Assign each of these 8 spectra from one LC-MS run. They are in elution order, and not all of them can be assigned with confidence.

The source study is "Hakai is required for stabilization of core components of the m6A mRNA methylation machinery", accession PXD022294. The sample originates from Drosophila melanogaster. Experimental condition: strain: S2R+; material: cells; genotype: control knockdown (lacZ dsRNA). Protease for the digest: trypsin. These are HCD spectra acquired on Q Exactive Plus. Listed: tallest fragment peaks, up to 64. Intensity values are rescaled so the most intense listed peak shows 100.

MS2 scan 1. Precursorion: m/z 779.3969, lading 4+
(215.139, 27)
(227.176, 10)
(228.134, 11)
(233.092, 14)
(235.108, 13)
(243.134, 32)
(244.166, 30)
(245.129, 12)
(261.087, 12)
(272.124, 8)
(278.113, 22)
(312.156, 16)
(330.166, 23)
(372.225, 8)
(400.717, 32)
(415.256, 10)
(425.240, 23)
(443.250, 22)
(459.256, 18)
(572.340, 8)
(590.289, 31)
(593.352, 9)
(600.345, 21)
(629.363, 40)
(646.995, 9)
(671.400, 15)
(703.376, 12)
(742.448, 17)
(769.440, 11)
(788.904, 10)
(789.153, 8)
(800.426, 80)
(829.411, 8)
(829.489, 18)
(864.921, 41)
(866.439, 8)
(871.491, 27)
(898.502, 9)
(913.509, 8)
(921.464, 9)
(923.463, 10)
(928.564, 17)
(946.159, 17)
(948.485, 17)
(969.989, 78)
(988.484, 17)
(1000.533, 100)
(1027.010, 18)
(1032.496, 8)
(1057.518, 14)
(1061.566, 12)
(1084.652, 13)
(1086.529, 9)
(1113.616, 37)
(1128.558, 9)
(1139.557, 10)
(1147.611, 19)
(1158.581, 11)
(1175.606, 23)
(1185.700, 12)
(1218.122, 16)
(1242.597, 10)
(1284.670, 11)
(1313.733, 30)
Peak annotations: y5 590.289, y6 +I 703.376, y7 +P 800.426, y7++ 400.717, y8 +L 913.509, y9 +S 1000.533, y10 +F 1147.611, y11 +H 1284.670, y14++ +WEE 864.921, y15++ +I 921.464, y16++ +P 969.989, y16+++ 646.995, y17++ +N 1027.010, y21++ 1218.122, y25+++ 946.159, b2 +YN 278.113, b9 948.485, b10 +L 1061.566, b11 +N 1175.606, b18++ 1057.518, b2-NH3 261.087, b11-NH3 1158.581, int(TL) 215.139, int(LN) 228.134, int(FS) 235.108
Candidates:
1. YNSSVKPATLNPIWEEHFSLPITENAR at M+1 [99%]
Elemental formula: C141H213N37O43; Calculated mass: 3112.5618 Da; Neutral mass: 3113.558 Da (M+1 peak); Residues whose order the peaks leave open: Y1-N2, S3-K6, P7-T9, W14-E16, T23-R27

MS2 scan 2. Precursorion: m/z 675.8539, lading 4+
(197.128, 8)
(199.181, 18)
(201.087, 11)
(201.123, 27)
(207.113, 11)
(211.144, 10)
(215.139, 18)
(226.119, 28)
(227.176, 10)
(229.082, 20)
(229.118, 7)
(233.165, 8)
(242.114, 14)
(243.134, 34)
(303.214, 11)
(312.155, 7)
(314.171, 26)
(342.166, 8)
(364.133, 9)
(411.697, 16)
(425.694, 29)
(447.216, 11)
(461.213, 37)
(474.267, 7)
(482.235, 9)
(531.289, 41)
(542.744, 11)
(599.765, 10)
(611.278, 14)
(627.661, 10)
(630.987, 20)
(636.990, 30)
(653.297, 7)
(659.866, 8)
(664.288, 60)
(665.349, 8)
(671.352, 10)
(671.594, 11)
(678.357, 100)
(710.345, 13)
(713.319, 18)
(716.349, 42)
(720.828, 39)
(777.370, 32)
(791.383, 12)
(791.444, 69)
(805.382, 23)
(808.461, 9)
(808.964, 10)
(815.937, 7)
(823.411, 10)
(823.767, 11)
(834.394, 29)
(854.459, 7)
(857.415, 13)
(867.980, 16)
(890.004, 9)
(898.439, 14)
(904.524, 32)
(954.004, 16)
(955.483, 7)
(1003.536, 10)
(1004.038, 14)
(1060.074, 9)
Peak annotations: y4 474.267, y5 +G 531.289, y6 +F 678.357, y7 +I 791.444, y8 +L 904.524, y14++ 808.461, y21+++ 823.767, b6 713.319, b7++ +H 425.694, b8++ +A 461.213, b9++ +Y 542.744, b10++ +N 599.765, b11++ +E 664.288, b12++ +L 720.828, b13++ +L 777.370, b14++ +N 834.394, b15++ +K 898.439, b16+++ +L 636.990, parent-NH3++++ 671.352, int(LL-CO) 199.181, int(EL-CO) 215.139, int(LL) 227.176, int(EL) 243.134, y14++ 13C 808.964
Candidates:
1. TENRPDHAYNELLNKLIFGIGER at M+1 [99%]
Elemental formula: C119H187N35O37; Calculated mass: 2698.3827 Da; Neutral mass: 2699.386 Da (M+1 peak); Residues whose order the peaks leave open: T1-E2, N3-D6, I20-R23

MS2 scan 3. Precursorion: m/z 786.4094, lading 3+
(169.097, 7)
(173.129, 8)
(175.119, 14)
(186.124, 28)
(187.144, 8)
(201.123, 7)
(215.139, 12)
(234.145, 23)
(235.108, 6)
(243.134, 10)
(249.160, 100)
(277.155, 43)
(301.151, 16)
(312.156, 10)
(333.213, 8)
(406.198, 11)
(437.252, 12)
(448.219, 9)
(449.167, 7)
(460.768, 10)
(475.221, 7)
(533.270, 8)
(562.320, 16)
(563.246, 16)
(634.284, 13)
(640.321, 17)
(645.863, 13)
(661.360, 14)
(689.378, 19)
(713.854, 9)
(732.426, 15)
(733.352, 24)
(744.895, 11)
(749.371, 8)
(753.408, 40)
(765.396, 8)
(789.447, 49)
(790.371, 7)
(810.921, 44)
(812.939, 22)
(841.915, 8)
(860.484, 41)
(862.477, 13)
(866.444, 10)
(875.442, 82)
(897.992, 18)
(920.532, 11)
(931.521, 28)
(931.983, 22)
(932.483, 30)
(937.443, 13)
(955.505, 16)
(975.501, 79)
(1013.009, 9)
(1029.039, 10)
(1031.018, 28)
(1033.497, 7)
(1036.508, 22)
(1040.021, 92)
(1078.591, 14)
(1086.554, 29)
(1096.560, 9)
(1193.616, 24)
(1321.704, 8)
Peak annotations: y1 +R 175.119, y3 +VY 437.252, y7 920.532, y7++ 460.768, y11++ 645.863, y12++ +S 689.378, y13++ +Q 753.408, y14++ +D 810.921, y15++ +E 875.442, y16++ +L 931.983, y17++ +S 975.501, y18++ +E 1040.021, y19++ +L 1096.560, b2 +YL 277.155, b3 +E 406.198, y13-NH3++ 744.895, y15-H2O++ 866.444, y18-H2O++ 1031.018, b4-H2O 475.221, a2 249.160, int(SL-CO) 173.129, int(SL) 201.123, int(LE-CO) 215.139, int(LE) 243.134, y16++ 13C 932.483
Candidates:
1. YLESLEDQSGVVDLVRDVYR at M+2 [90%]
Elemental formula: C103H163N27O36; Calculated mass: 2354.1754 Da; Neutral mass: 2356.206 Da (M+2 peak); Residues whose order the peaks leave open: G10-D13, L14-D17, V18-Y19

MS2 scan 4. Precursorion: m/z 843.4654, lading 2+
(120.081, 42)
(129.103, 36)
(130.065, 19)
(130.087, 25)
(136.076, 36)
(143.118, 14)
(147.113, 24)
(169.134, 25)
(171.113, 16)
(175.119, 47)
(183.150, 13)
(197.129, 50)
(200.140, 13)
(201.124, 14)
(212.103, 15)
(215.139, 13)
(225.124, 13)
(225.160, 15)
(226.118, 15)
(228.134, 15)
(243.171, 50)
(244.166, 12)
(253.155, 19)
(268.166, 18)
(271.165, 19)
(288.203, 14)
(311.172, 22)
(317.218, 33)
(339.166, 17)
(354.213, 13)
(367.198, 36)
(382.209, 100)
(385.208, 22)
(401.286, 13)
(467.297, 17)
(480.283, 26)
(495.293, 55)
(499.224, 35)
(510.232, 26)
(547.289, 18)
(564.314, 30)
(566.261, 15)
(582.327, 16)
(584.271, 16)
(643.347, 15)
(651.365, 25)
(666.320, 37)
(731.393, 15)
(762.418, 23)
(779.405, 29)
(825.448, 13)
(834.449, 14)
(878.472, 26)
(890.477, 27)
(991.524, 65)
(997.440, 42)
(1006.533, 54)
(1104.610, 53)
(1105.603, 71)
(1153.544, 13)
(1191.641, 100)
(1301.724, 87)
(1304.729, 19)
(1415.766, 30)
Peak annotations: y1 +R 175.119, y2 +I 288.203, y3 +I 401.286, y6 +TME 762.418, y7 +Q 890.477, y8 +T 991.524, y9 +L 1104.610, y10 +S 1191.641, y11 +L 1304.729, b2 +[Delta:H(2)C(2)]-LG 197.129, b3 +A 268.166, b4 +N 382.209, b5 +L 495.293, b6 +S 582.327, b6-H2O 564.314, a2 169.134, a4 354.213, a5 467.297
Candidates:
1. [Delta:H(2)C(2)]-LGANLSLTQTMEIIR [85%]
Calculated mass: 1684.9182 Da; Mass error: -1.2 ppm; Neutral mass: 1684.916 Da; Residues whose order the peaks leave open: L1-G2, T10-E12

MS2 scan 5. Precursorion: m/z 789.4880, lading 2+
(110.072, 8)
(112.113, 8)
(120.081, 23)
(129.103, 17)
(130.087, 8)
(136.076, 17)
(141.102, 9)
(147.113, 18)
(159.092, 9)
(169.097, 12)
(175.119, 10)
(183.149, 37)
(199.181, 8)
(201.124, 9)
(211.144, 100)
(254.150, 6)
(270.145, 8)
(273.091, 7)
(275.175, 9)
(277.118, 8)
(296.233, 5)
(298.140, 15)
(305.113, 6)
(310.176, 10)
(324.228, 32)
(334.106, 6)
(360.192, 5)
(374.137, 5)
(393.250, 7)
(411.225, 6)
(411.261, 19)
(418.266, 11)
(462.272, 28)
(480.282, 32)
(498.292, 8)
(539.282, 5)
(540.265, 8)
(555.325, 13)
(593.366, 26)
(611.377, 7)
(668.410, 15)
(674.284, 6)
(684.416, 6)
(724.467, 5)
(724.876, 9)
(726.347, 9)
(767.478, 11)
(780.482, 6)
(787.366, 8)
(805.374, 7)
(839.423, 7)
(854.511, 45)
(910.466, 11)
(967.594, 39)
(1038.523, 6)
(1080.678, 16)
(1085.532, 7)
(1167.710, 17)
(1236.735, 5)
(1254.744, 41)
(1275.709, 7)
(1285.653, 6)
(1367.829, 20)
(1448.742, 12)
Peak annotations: y1 +K 147.113, y4 +TGL 418.266, y5 +H 555.325, y6 +L 668.410, y7 +V 767.478, y8 +S 854.511, y9 +I 967.594, y10 +L 1080.678, y11 +S 1167.710, y12 +S 1254.744, y13 +I 1367.829, y13++ 684.416, b2 +[Delta:H(2)C(2)]-LA 211.144, b3 +I 324.228, b4 +S 411.261, b5 +S 498.292, b6 +L 611.377, b7 +I 724.467, y1-H2O 129.103, y1-NH3 130.087, y12-H2O 1236.735, b4-H2O 393.250, b5-H2O 480.282, b6-H2O 593.366, a1 112.113, a2 183.149, a3 296.233, parent-H2O++ 780.482, int(IS) 201.124, Imm-H 110.072
Candidates:
1. [Delta:H(2)C(2)]-LAISSLISVLHTGLK [80%]
Neutral mass: 1576.961 Da

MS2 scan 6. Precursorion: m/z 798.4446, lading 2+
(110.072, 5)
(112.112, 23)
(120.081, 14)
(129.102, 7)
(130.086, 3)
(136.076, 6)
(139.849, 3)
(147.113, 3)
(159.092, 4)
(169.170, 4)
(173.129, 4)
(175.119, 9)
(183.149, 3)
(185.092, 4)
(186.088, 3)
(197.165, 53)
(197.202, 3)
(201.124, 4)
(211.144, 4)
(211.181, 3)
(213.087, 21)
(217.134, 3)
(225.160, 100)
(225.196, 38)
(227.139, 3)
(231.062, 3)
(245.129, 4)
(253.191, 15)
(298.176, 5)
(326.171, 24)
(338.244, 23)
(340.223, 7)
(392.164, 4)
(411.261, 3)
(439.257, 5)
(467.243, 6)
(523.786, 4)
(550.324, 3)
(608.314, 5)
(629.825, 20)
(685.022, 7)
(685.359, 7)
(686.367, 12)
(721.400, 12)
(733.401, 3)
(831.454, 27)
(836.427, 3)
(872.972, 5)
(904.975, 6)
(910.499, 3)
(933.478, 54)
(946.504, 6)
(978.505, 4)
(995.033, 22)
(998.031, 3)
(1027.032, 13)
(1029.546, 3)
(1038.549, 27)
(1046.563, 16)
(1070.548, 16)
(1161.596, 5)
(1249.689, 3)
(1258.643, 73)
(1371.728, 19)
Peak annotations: y1 +R 175.119, y5 608.314, y6 +I 721.400, y7 +D 836.427, y8 +P 933.478, y8++ 467.243, y9 +L 1046.563, y9++ 523.786, y10 +D 1161.596, y11 +P 1258.643, y11++ 629.825, y12 +L 1371.728, y12++ 686.367, b2 +[Delta:H(2)C(2)]-VV 225.160, b3 +L 338.244, b5 +PD 550.324, y9-NH3 1029.546, a2 197.165, int(LP-CO) 183.149, int(PD-CO) 185.092, int(AN) 186.088, int(LP) 211.144, int(PD) 213.087, int(LPD) 326.171, int(LPDL) 439.257, Imm-F 120.081
Candidates:
1. [Delta:H(2)C(2)]-VVLPDLPDIANFTR [80%]
Neutral mass: 1594.875 Da

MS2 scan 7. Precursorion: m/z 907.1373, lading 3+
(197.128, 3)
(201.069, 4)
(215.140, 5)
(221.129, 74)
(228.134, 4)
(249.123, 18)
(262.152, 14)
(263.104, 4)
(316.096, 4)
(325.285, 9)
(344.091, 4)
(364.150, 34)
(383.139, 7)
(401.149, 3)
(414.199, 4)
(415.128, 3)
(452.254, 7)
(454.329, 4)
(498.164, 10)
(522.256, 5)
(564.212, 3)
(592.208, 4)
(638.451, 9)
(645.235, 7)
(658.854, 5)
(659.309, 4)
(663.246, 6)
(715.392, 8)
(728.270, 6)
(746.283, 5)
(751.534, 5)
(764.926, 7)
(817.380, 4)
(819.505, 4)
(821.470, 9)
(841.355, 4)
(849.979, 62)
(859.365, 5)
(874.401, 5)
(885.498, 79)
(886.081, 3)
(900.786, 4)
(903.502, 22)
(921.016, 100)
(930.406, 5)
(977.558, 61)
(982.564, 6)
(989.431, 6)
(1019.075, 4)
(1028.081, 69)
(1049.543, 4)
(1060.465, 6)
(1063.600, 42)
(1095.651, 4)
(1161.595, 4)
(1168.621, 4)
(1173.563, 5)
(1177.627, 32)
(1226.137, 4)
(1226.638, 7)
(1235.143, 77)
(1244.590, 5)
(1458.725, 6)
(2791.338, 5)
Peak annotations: y2 +SR 262.152, y8 903.502, y8++ 452.254, y12++ 658.854, y13++ +L 715.392, y14++ +V 764.926, y15++ +L 821.470, y16++ +G 849.979, y17++ +A 885.498, y18++ +A 921.016, y19++ +L 977.558, y20++ +T 1028.081, y21++ +A 1063.600, y22++ +C[Nethylmaleimide] 1177.627, y23++ +D 1235.143, b2 +TF 249.123, b3 +D 364.150, b4 +C[Nethylmaleimide] 592.208, b5 +A 663.246, y20-H2O++ 1019.075, y22-H2O++ 1168.621, y23-H2O++ 1226.137, y23-NH3++ 1226.638, b5-H2O 645.235, b6-H2O 746.283, b7-H2O 859.365, b8-H2O 930.406, a2 221.129, a4 564.212, parent-NH3+++ 900.786, int(TL-H2O) 197.128, int(TL) 215.140, int(FD) 263.104, int(DC[Nethylmaleimide]-CO) 316.096, int(DC[Nethylmaleimide]) 344.091, int(C[Nethylmaleimide]AT-H2O) 383.139, int(C[Nethylmaleimide]AT) 401.149, int(QAVD) 414.199, int(DC[Nethylmaleimide]A) 415.128
Candidates:
1. TFDC[Nethylmaleimide]ATLAAGLVLQAVDSVLRGESR at M+2 [99%]
Elemental formula: C117H193N33O39S; Calculated mass: 2716.3854 Da; Neutral mass: 2718.390 Da (M+2 peak); Residues whose order the peaks leave open: T1-F2, Q14-D17, S18-E23, S24-R25

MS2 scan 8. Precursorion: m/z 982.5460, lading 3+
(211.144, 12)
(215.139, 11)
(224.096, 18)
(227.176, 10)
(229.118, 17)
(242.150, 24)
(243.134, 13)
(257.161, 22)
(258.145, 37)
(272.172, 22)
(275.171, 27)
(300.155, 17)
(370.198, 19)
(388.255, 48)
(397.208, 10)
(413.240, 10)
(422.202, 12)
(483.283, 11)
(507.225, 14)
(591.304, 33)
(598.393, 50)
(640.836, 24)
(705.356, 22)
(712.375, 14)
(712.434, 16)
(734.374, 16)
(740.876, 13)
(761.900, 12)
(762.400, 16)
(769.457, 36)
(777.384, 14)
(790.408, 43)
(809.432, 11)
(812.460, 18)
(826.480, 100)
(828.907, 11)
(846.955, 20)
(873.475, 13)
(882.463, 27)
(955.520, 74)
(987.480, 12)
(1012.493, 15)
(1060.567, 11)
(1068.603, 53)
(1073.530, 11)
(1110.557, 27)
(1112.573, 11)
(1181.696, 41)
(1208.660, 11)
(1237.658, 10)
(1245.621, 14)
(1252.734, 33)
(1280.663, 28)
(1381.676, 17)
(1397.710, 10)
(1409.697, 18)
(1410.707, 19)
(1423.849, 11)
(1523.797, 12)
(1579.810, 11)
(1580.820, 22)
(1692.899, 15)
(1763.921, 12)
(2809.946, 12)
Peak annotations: y2 +QK 275.171, y3 +I 388.255, y5 +PI 598.393, y6 +N 712.434, y7 +G 769.457, y8 +G 826.480, y9 +E 955.520, y10 +L 1068.603, y11 +L 1181.696, y12 +A 1252.734, b10 1110.557, b11++ +A 591.304, b12 +V 1280.663, b12++ 640.836, b13 +E 1409.697, b13++ 705.356, b14++ +L 761.900, b15 +G 1579.810, b15++ 790.408, b16 +I 1692.899, b16++ 846.955, b17 +A 1763.921, y2-H2O 257.161, y2-NH3 258.145, int(PI) 211.144, int(EL-CO) 215.139, int(LL) 227.176, int(VE) 229.118, int(IQ) 242.150, int(EL) 243.134, int(VEA) 300.155, int(AVEL) 413.240, b14++ 13C 762.400, b13 13C 1410.707, b15 13C 1580.820
Candidates:
1. SVHSPNIFVEAVELGIALLEGGNPIIQK at M+1 [99%]
Elemental formula: C134H218N34O40; Calculated mass: 2943.6070 Da; Neutral mass: 2944.616 Da (M+1 peak); Residues whose order the peaks leave open: S1-E10, P24-I25, Q27-K28